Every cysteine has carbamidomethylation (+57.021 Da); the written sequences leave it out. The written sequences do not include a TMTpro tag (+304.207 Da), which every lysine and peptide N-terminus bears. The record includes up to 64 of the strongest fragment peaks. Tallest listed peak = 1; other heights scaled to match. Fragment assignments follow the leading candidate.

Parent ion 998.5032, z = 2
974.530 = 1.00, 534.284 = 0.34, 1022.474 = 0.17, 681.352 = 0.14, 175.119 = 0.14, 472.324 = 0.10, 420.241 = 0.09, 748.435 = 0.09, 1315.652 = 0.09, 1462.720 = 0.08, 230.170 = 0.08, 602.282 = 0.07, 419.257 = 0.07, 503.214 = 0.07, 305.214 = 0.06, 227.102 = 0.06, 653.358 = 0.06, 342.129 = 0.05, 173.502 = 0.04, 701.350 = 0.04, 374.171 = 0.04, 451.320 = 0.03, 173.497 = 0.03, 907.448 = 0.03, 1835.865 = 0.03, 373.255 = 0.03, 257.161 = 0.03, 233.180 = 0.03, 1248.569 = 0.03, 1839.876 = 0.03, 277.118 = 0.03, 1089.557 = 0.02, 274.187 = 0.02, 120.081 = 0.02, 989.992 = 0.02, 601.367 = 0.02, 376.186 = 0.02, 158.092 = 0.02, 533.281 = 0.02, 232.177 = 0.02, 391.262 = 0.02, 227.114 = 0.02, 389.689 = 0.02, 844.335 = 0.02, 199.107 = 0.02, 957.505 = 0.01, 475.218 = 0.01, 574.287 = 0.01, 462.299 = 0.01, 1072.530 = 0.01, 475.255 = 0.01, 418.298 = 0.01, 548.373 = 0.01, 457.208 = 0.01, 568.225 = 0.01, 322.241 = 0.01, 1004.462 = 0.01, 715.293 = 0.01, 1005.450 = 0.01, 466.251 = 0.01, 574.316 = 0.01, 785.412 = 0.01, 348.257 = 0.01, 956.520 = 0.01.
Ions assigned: {"y1": 175.12, "y2": 274.19, "y3": 373.26, "y4": 472.32, "y5": 601.37, "y6": 748.44, "y8": 974.53, "y9": 1089.56, "y11": 1315.65, "y12": 1462.72, "b1": 419.26, "b2": 534.28, "b3": 681.35, "b5": 907.45, "b6": 1022.47, "b8": 1248.57, "y1-NH3": 158.09, "y2-NH3": 257.16, "y8-H2O": 956.52, "y8-NH3": 957.51, "y9-NH3": 1072.53, "b6-H2O": 1004.46, "b6-NH3": 1005.45, "a1": 391.26, "a3": 653.36, "precursor-NH3++": 989.99, "int. PE-CO": 199.11, "int. PE": 227.10, "int. EF": 277.12, "int. PED": 342.13, "int. FPE": 374.17, "int. FEV": 376.19, "int. FEVV": 475.26, "int. PEFE": 503.21, "int. PEDPE": 568.23, "int. PEFEV": 602.28, "int. PEFEVV": 701.35, "int. PEDPEF": 715.29, "imm(F)": 120.08, "cleaved tag": 305.21}
Suggested sequence: NDFPEDPEFEVVVR (confidence 0.99)
Modifications: only the fixed ones; Monoisotopic mass: 1994.9910 Da; Error: +0.4 ppm; Matched intensity: 84%; Backbone bonds with an ion: 11 of 13; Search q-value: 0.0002; Protein match: Phosphatidylinositol 4-kinase type 2-alpha (Pi4k2a, Q99M64); Order taken from the database: P4-E5, P7-E8

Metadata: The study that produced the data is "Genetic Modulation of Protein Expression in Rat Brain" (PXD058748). The sample was obtained from Rattus norvegicus. Experimental condition: material: whole brain. Digestion enzyme: trypsin. The measurements used Orbitrap Fusion as the mass spectrometer and HCD for fragmentation.